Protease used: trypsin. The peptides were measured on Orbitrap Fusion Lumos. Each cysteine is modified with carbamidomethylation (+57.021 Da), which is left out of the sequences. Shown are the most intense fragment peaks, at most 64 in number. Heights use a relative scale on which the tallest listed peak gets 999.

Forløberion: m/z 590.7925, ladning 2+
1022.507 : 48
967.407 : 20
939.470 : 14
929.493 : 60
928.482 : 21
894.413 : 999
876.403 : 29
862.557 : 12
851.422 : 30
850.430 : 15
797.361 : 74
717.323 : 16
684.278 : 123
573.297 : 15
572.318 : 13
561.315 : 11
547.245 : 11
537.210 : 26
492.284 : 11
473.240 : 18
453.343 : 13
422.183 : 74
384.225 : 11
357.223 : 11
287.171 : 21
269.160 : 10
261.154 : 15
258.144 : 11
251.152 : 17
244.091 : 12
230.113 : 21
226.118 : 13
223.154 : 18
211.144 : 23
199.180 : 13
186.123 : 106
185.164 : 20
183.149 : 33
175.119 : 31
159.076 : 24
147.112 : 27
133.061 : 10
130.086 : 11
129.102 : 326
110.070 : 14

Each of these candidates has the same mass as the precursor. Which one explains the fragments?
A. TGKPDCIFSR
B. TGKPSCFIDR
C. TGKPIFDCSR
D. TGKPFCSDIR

C, sequence TGKPIFDCSR. In terms of matched b and y ions, the counts are 7 for A, 7 for B, 10 for C and 7 for D.

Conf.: 99%
Ion assignments: 894.413 -> y7, 684.278 -> y5, 186.123 -> internal-GK, 422.183 -> y3, 797.361 -> y6, 1022.507 -> y8, 183.149 -> internal-PI-CO, 175.119 -> y1, 876.403 -> y7-H2O, 537.210 -> y4, 159.076 -> b2, 211.144 -> internal-PI, 287.171 -> b3, 473.240 -> internal-PIFD, 384.225 -> b4, 269.160 -> b3-H2O